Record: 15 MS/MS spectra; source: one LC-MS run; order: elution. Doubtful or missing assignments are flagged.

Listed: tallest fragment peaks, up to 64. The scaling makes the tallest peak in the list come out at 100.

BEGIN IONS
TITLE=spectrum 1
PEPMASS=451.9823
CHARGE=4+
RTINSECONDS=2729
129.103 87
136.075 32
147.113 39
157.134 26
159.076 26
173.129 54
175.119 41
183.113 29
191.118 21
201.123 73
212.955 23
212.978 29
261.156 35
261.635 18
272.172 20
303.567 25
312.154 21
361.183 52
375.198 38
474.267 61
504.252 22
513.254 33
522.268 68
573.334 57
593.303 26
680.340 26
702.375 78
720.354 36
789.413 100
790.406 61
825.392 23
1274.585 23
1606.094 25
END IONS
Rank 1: LKDMEHALSVSAFNNK with an M+1 precursor
Match probability: 99%
Calculated monoisotopic mass: 1802.8985 Da
Cleavages seen: 8 of 15
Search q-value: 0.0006
Ion assignments:
129.10  y1-H2O
147.11  y1
261.16  y2
261.64  y4++
375.20  y3
504.25  b9-H2O++
513.25  b9++
522.27  y4
593.30  y5
680.34  y6
825.39  b7

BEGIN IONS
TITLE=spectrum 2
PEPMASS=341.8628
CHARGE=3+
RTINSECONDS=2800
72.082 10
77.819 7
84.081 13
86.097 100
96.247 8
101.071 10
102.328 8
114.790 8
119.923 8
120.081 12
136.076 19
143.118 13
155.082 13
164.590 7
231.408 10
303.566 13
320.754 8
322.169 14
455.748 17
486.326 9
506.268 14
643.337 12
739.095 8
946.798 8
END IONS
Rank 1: LPGLHIW(diox)R
Match probability: 40%
Next best: none of these (60%)
Ion assignments:
86.10  imm. L/I
155.08  int(PG)
322.17  y4++
455.75  y7++
506.27  y3
643.34  y4

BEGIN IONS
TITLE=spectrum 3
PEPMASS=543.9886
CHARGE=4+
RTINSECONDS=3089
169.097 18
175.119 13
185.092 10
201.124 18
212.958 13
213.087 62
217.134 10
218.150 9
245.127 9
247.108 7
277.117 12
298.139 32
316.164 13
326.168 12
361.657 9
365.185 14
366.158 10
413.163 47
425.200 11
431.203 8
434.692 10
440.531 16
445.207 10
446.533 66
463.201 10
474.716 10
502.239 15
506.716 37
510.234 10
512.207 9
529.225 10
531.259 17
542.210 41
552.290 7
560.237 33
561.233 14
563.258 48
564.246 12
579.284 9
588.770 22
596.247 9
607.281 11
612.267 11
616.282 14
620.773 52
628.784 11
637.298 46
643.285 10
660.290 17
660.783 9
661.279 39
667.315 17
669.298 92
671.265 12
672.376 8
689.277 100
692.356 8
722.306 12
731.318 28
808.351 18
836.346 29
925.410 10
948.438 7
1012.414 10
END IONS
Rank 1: FPAEDEFPDLSGHN(deam)NHM(ox)AK
Match probability: 85%
Next best: FPAEDEFPDLSGHNN(deam)HM(ox)AK (10%)
Too few site-determining ions to place the modification firmly.
Calculated monoisotopic mass: 2171.9218 Da
Cleavages seen: 16 of 18
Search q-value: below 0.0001
Ion assignments (top candidate):
169.10  int(PA)
185.09  int(PD-CO)
201.12  y2-NH3
213.09  int(PD)
217.13  a2
218.15  y2
245.13  b2
277.12  int(EF)
298.14  int(PAE)
316.16  b3
326.17  int(PDL)
365.19  y3
366.16  y6++
413.16  int(PAED)
431.20  y8-CH4SO++
434.69  y7++
445.21  b4
446.53  y12+++
463.20  y8++
474.72  y9-CH4SO++
502.24  y4
506.72  y9++
531.26  y10-CH4SO++
542.21  int(PAEDE)
552.29  y5-CH4SO
560.24  b5
563.26  y10++
588.77  y11-CH4SO++
607.28  int(PDLSGH)
612.27  y11-NH3++
616.28  y5
620.77  y11++
637.30  y12-CH4SO++
660.29  y12-H2O++
660.78  y12-NH3++
661.28  a6
667.32  y6-CH4SO
669.30  y12++
671.27  b6-H2O
689.28  b6
731.32  y6
808.35  a7
836.35  b7
925.41  y8
1012.41  y9

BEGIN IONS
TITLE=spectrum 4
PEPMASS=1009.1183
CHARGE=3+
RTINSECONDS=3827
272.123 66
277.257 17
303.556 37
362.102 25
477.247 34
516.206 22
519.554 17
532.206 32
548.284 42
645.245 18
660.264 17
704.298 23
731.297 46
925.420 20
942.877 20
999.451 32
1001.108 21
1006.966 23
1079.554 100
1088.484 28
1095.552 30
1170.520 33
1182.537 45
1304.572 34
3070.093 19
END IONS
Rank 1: VGDFNESTYYM(ox)EGNLGHP(ox)VFQTQFGR
Match probability: 20%
Next best: VGDFNESTYYM(ox)EGNLGH(ox)PVFQTQFGR (15%); none of these (65%)
Too few site-determining ions to place the modification firmly.
Ion assignments (top candidate):
272.12  b3
516.21  b5-NH3
548.28  y9++
645.25  b6-NH3
731.30  b7-H2O
925.42  y16++
1006.97  y17++
1088.48  y18++
1095.55  y9
1182.54  y20++

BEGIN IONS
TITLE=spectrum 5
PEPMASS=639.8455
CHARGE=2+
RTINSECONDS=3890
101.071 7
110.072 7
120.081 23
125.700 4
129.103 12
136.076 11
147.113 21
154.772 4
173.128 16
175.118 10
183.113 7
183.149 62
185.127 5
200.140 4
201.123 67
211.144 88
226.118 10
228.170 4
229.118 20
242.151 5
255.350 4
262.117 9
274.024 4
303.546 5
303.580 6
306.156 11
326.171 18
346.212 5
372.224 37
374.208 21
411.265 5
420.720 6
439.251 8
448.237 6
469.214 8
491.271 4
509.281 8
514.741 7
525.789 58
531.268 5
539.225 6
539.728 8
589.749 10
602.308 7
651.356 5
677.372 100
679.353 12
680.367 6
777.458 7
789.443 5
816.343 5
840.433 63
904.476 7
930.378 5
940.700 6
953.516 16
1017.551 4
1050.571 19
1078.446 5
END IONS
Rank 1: DLPLYPAHPQK
Match probability: 99%
Calculated monoisotopic mass: 1277.6768 Da
Cleavages seen: 7 of 10
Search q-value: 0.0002
Cleavage: one end was not made by the enzyme
Ion assignments:
101.07  imm. Q
110.07  imm. H
129.10  y1-H2O
136.08  imm. Y
147.11  y1
183.15  int(LP-CO)
201.12  a2
211.14  int(LP)
226.12  int(PQ)
229.12  b2
306.16  int(PAH)
326.17  b3
372.22  y3
374.21  int(PLY)
420.72  y7++
439.25  b4
491.27  y4-H2O
509.28  y4
525.79  y9++
531.27  int(PAHPQ)
677.37  y6
679.35  int(PLYPAH)
840.43  y7
953.52  y8
1050.57  y9

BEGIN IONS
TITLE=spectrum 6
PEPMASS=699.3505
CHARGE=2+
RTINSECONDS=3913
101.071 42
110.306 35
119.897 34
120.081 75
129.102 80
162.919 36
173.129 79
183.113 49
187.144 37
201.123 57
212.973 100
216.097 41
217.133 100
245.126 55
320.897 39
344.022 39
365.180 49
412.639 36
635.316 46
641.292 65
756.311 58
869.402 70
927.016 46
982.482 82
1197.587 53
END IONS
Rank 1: VTSQLIDFEW(diox)K
Match probability: 90%
Calculated monoisotopic mass: 1396.6874 Da
Cleavages seen: 6 of 10
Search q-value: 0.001
Ion assignments:
101.07  imm. Q
120.08  imm. F
129.10  y1-H2O
173.13  a2
183.11  b2-H2O
201.12  b2
216.10  int(SQ)
365.18  y2
641.29  y4
756.31  y5
869.40  y6
982.48  y7
1197.59  y9

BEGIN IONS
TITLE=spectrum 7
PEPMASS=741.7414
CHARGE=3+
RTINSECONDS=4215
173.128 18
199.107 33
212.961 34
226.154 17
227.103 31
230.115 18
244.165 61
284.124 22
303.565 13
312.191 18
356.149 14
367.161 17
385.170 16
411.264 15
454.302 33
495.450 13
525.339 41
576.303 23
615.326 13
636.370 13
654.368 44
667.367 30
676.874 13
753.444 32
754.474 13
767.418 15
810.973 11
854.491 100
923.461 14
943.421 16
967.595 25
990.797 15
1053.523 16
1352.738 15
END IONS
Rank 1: PTLVSSSLSPEGTLTVEAPLPK
Match probability: 90%
Calculated monoisotopic mass: 2222.2046 Da
Cleavages seen: 9 of 21
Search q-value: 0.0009
Cleavage: one end was not made by the enzyme
Ion assignments:
199.11  b2
226.15  y2-H2O
227.10  int(PE)
244.17  y2
284.12  int(PEG)
312.19  b3
385.17  int(PEGT)
411.26  b4
454.30  y4
525.34  y5
636.37  y6-H2O
667.37  y13-H2O++
753.44  y7
767.42  b8-H2O
854.49  y8
967.60  y9

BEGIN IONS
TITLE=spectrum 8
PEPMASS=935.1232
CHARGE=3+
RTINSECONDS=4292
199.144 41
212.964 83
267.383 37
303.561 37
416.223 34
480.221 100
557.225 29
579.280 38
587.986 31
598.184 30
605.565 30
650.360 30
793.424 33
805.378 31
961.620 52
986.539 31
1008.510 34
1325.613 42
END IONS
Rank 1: VVTSTDMAEYPLVASTESQTLVGTM(ox)R with an M+1 precursor
Match probability: 90%
Calculated monoisotopic mass: 2801.3463 Da
Cleavages seen: 7 of 25
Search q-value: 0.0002
Ion assignments:
199.14  b2
416.22  y4-CH4SO
480.22  y4
579.28  y5
793.42  y7
805.38  b8
1008.51  y9
1325.61  y12

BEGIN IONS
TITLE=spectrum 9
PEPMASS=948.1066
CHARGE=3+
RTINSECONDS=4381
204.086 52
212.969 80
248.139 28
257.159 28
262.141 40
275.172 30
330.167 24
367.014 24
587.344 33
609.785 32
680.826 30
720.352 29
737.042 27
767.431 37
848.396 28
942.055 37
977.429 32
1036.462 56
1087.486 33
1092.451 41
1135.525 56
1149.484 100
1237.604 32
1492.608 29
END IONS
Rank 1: RFPGNMEGFVTLDEVGDEEDSELQK with an M+1 precursor
Match probability: 90%
Calculated monoisotopic mass: 2840.2811 Da
Cleavages seen: 8 of 24
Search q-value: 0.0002
Ion assignments:
257.16  y2-H2O
275.17  y2
609.79  b11-H2O++
848.40  y7
977.43  y8
1036.46  b9
1092.45  y9
1135.53  b10
1149.48  y10
1492.61  y13

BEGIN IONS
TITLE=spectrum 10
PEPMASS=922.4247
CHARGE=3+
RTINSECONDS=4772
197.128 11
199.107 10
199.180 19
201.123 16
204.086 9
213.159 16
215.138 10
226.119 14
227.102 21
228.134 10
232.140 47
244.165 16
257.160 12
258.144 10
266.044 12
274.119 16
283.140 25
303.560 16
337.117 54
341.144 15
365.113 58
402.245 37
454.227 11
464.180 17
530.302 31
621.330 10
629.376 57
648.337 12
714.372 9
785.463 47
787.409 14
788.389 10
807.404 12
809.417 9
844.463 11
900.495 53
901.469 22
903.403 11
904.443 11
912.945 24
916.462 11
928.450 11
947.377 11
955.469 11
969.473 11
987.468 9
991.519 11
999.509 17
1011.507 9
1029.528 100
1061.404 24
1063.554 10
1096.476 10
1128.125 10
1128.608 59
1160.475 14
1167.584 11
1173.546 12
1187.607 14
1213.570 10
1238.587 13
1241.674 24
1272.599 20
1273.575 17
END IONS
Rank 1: GGC(triox)VVNDDSSQEADVLVEDGVVQAVGR
Match probability: 40%
Next best: none of these (60%)
Ion assignments:
213.16  int(VL)
228.13  int(VQ)
232.14  y2
266.04  b3
337.12  a4
365.11  b4
402.25  y4
464.18  b5
530.30  y5
629.38  y6
785.46  y8
900.50  y9
1011.51  y10-H2O
1029.53  y10
1128.61  y11
1241.67  y12

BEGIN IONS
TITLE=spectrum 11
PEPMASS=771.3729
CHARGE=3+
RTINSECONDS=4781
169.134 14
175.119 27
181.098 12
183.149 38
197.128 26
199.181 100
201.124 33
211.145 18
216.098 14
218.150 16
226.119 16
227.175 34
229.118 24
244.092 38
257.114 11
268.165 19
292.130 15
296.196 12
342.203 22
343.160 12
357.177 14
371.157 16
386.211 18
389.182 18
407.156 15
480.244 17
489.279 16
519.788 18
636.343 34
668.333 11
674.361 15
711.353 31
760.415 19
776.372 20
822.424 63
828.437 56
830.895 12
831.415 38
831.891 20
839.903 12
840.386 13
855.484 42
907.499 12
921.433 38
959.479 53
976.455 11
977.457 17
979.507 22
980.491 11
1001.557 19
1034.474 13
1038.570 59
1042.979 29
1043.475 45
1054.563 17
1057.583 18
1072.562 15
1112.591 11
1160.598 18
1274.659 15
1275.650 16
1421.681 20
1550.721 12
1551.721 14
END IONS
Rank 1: LLDQYQEFDSLHWFQSVR with an M+1 precursor
Match probability: 65%
Next best: LLDQ(deam)YQEFDSLHWFQSVR (25%)
The 1 Da shift has two readings: isotope or deamidation.
Ion assignments (top candidate):
175.12  y1
199.18  a2
227.18  b2
342.20  b3
357.18  int(LDQ)
407.16  int(DQY)
480.24  y7++
489.28  y4
636.34  y5
711.35  y11++
822.42  y6
830.90  y13-H2O++
839.90  y13++
921.43  y14++
959.48  y7
976.46  y15-H2O++
1034.47  y16-NH3++
1042.98  y16++
1043.48  y16++ isotope
1054.56  y8-H2O
1072.56  y8
1421.68  y11
1550.72  y12
1551.72  y12 isotope

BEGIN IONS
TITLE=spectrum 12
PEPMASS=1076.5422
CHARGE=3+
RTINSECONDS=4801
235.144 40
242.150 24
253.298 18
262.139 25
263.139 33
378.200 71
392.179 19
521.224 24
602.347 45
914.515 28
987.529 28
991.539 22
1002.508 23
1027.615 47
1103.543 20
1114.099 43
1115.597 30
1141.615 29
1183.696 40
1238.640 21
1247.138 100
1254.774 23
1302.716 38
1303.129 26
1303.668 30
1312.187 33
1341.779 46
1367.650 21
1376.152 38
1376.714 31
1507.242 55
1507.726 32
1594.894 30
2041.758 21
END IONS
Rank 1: TIYVEEPDSQGHNYGPVSAGVIQALQLVDK
Match probability: 90%
Calculated monoisotopic mass: 3226.6146 Da
Cleavages seen: 10 of 29
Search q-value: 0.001
Cleavage: one end was not made by the enzyme
Ion assignments:
235.14  int(YV-CO)
242.15  int(IQ)
262.14  y2
263.14  int(YV)
378.20  b3
392.18  int(YVE)
521.22  int(YVEE)
602.35  y5
914.52  y8
1027.62  y9
1183.70  y11
1238.64  y24-NH3++
1247.14  y24++
1303.13  y25-NH3++
1341.78  y13
1367.65  y26-NH3++
1507.24  y28++
1594.89  y16

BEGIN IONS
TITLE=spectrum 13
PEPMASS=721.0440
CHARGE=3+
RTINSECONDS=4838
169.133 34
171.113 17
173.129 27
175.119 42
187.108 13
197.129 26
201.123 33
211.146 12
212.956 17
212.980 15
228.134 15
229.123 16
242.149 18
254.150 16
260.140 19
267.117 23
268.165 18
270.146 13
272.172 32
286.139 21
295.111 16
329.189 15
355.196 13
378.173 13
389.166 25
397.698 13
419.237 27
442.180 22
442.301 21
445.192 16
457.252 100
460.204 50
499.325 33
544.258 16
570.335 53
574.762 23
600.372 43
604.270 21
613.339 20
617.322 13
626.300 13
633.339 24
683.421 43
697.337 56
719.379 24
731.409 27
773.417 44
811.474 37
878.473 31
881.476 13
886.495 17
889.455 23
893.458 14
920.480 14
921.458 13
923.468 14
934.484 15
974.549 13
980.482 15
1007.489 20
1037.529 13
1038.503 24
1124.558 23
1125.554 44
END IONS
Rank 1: M(ox)FFALAPVASTEFMTGPVVK with an M+2 precursor
Match probability: 90%
Calculated monoisotopic mass: 2158.0843 Da
Cleavages seen: 11 of 19
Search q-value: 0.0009
Ion assignments:
173.13  y3++
254.15  int(GPV)
267.12  a2
268.17  int(APV)
295.11  b2
355.20  int(PVAS)
389.17  int(ASTE)
442.18  b3
442.30  y4
499.33  y5
600.37  y6
626.30  b5
633.34  b6-CH4SO
697.34  b6
731.41  y7
878.47  y8
893.46  b8

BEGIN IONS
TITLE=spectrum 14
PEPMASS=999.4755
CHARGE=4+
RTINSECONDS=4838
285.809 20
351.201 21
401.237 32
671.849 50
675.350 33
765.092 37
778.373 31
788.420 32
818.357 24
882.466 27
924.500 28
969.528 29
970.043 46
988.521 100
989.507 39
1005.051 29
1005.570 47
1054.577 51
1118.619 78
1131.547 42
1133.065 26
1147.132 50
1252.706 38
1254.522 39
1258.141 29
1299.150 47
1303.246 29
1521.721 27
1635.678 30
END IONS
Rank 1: no confident match

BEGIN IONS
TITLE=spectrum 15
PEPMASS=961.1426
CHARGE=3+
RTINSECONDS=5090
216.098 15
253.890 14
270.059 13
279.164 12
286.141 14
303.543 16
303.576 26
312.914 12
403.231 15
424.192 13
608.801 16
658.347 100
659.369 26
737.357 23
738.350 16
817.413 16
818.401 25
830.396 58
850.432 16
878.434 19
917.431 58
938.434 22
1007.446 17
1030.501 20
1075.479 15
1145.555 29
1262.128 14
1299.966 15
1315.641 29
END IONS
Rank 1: LAEEFFLSAEDTVLGLDLSGDPSAGQAK with an M+1 precursor
Match probability: 90%
Calculated monoisotopic mass: 2879.4076 Da
Cleavages seen: 9 of 27
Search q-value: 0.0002
Ion assignments:
216.10  int(SAG)
286.14  int(GLD)
403.23  y4
658.35  y7
737.36  b6
830.40  y9
850.43  b7
917.43  y10
1030.50  y11
1145.56  y12
1315.64  y14

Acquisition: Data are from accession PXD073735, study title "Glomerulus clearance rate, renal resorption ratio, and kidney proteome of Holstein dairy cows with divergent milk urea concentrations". Sampled organism(s): Bos taurus. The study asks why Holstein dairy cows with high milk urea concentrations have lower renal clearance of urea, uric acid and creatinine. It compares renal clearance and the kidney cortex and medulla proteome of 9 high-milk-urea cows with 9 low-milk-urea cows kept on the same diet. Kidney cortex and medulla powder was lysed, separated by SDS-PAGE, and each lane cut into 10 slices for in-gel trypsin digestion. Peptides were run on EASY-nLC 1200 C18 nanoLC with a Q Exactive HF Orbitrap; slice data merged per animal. Proteins were proteolysed with trypsin. Spectra were acquired on Q Exactive HF.